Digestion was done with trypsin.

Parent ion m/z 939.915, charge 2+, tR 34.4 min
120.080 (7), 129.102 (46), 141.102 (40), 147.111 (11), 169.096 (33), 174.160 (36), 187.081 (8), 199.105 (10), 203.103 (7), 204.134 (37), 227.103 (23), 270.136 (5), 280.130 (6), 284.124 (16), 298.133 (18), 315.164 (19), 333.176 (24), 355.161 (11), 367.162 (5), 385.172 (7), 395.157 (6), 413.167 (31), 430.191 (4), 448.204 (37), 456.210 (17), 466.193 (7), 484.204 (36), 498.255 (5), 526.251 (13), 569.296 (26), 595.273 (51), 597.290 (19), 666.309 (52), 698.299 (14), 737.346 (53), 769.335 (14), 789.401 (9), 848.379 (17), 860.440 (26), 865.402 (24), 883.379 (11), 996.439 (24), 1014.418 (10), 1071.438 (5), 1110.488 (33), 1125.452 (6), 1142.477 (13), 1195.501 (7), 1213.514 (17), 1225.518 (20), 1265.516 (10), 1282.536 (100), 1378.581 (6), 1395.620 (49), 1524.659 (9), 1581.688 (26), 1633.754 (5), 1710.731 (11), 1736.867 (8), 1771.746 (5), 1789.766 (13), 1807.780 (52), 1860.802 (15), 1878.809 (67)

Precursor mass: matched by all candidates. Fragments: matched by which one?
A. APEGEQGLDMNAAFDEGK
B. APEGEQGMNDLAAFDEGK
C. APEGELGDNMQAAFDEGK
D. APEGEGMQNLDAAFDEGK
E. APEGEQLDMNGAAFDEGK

The answer is C, APEGELGDNMQAAFDEGK.

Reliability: confident
Ion assignments: y1+ = 147.111; y2+ = 204.134; y3+ = 333.176; y4+ = 448.204; y5+ = 595.273; y6+ = 666.309; y7+ = 737.346; y8+ = 865.402; y9+ = 996.439; y10+ = 1110.488; y11+ = 1225.518; y12+ = 1282.536; y13+ = 1395.620; y14+ = 1524.659; y15+ = 1581.688; y16+ = 1710.731; y17+ = 1807.780; b2+ = 169.096; b4+ = 355.161; b5+ = 484.204; b6+ = 597.290; b8+ = 769.335; b9+ = 883.379; b10+ = 1014.418; b11+ = 1142.477; b12+ = 1213.514; y1-H2O+ = 129.102; y3-H2O+ = 315.164; y4-H2O+ = 430.191; y8-NH3+ = 848.379; y12-NH3+ = 1265.516; y17-H2O+ = 1789.766; b3-H2O+ = 280.130; b5-H2O+ = 466.193; b11-NH3+ = 1125.452; b12-H2O+ = 1195.501; a2+ = 141.102; a5+ = 456.210; a6+ = 569.296; precursor+ = 1878.809; int. PE = 227.103; int. PEG = 284.124; int. PEGE = 413.167; int. PEGEL = 526.251; immonium F = 120.080